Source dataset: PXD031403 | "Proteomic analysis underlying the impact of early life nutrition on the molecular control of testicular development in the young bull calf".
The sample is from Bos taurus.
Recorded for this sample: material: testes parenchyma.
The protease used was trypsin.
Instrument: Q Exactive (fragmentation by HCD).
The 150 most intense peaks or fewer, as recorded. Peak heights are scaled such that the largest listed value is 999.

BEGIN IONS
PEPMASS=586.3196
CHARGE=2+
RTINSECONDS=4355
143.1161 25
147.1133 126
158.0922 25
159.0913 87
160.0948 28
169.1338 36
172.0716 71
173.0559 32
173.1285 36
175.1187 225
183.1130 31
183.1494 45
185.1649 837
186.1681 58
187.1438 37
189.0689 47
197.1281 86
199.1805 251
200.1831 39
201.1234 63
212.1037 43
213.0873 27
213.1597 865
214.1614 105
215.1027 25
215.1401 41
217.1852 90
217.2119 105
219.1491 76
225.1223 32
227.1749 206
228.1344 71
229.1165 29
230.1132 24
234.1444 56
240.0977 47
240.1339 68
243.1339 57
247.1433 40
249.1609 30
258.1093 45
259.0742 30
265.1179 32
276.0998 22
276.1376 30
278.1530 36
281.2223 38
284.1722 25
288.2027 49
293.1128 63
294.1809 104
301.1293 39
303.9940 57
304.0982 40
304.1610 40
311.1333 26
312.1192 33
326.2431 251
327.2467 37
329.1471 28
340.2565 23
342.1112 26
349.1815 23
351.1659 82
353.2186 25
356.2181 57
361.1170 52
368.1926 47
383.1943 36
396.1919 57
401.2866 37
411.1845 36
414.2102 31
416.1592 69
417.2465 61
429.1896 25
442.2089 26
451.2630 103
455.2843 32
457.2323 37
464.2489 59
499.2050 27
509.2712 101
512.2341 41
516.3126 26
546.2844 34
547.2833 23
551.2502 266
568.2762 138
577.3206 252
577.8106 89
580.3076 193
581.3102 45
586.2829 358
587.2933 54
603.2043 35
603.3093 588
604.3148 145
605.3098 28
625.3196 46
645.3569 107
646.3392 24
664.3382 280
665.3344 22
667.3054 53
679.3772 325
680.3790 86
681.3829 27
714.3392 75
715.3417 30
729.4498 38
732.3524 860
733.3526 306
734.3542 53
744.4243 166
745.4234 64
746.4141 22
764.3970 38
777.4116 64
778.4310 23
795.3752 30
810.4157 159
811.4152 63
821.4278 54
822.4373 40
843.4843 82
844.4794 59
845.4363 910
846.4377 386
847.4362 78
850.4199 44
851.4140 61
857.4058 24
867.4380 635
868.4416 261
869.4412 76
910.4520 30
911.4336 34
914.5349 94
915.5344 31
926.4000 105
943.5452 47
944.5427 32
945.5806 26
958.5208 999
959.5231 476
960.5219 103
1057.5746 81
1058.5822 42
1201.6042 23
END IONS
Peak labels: 158.0922 y1-NH3, 175.1187 y1, 230.1132 a2, 240.0977 b2-H2O, 258.1093 b2, 288.2027 y2, 311.1333 b3-H2O, 312.1192 b3-NH3, 329.1471 b3, 401.2866 y3, 411.1845 b4-NH3, 509.2712 b5-H2O, 516.3126 y4, 577.8106 parent-NH3²⁺, 645.3569 y5, 744.4243 y6, 745.4234 y6 13C, 843.4843 y7, 914.5349 y8, 915.5344 y8 13C
Match: QEAVVEDLLR
How sure: fairly high, 90%
Molecular formula: C50H86N14O18; Calculated monoisotopic mass: 1170.6245 Da; Matched intensity: 8%; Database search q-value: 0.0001; Protein's organism: Bos taurus; Observed mass: 1170.625 Da; Order not shown by the fragments: Q1-E2
Another precursor seems to contribute: LVILEGELER (2+, m/z 585.84): 213.1597 b2, 304.1610 y2, 326.2431 b3, 417.2465 y3, 546.2844 y4, 603.3093 y5, 732.3524 y6, 845.4363 y7, 958.5208 y8